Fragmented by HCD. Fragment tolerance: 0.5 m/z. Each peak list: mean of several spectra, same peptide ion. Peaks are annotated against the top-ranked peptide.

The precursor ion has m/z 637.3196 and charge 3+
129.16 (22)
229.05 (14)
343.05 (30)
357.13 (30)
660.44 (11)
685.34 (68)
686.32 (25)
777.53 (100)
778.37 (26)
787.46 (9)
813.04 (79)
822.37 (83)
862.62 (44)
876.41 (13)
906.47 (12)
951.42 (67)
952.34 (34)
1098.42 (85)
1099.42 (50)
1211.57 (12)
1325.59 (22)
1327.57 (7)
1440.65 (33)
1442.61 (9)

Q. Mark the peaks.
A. {"y5+": 685.34, "y5++": 343.05, "y6+ +H": 822.37, "y7+ +E": 951.42, "y8+ +F": 1098.42, "y9+ +L": 1211.57, "y11+ +GG": 1325.59, "y12+ +D": 1440.65, "y13++ +I": 777.53, "y14++ +A": 813.04, "y15++ +V": 862.62, "b4+": 357.13, "y5+ M+1": 686.32, "y7+ M+1": 952.34, "y8+ M+1": 1099.42}

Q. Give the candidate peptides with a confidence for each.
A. SVVAIDGGLFEHYAEFR (prob. 99%)